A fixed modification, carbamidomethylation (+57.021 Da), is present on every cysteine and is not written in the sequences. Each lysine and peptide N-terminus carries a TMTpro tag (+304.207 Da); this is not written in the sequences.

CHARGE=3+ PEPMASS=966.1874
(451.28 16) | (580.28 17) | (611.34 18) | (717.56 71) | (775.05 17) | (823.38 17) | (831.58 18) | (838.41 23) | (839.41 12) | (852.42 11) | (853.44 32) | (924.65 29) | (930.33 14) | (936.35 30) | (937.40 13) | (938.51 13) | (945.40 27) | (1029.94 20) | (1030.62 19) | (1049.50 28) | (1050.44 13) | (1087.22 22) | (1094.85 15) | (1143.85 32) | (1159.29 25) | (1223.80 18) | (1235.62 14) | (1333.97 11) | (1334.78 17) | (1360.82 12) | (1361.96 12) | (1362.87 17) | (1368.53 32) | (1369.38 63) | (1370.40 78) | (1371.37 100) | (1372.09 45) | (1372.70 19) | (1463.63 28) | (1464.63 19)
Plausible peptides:
- CDENILWLDYKNICK 0.99
Modified residues: only the fixed ones
Molecular formula: C111[13C]21H209N25[15N]6O36S2
Theoretical neutral mass: 2895.5445 Da
Intensity explained: 50%
Bonds covered: 12 of 14
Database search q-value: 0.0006
Protein: Pyruvate kinase PKM (PKM, P14618)
Position in protein: 152-166
Measured neutral mass: 2895.540 Da
Order not shown by the fragments: C1-D2, Y10-K11
Matched peaks:
* 451.28 = y(1)
* 580.28 = b(2)
* 611.34 = y(2)
* 717.56 = y(6)^2+
* 775.05 = y(7)^2+
* 823.38 = b(4)
* 831.58 = y(8)^2+
* 838.41 = y(4)
* 839.41 = y(4) isotope
* 924.65 = y(9)^2+
* 936.35 = b(5)
* 937.40 = b(5) isotope
* 1029.94 = b(11)^2+
* 1049.50 = b(6)
* 1050.44 = b(6) isotope
* 1087.22 = b(12)^2+
* 1094.85 = y(12)^2+
* 1143.85 = b(13)^2+
* 1159.29 = y(13)^2+
* 1223.80 = b(14)^2+
* 1235.62 = b(7)
* 1463.63 = b(9)
* 1464.63 = b(9) isotope

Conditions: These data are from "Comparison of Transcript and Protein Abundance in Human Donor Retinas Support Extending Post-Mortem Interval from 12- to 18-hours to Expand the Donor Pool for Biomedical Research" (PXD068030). The sample material stems from Homo sapiens. Sample details: material: retina (macular punch inferior to fovea); mixed in multiplex: post-mortem interval 12 h and 18 h, 7 donors; fraction: high pH fraction 31% acetonitrile. Digestion of the proteins employed trypsin. Note that the data were acquired on Orbitrap Eclipse with CID fragmentation. Expect fragment mass errors of up to 0.5 m/z.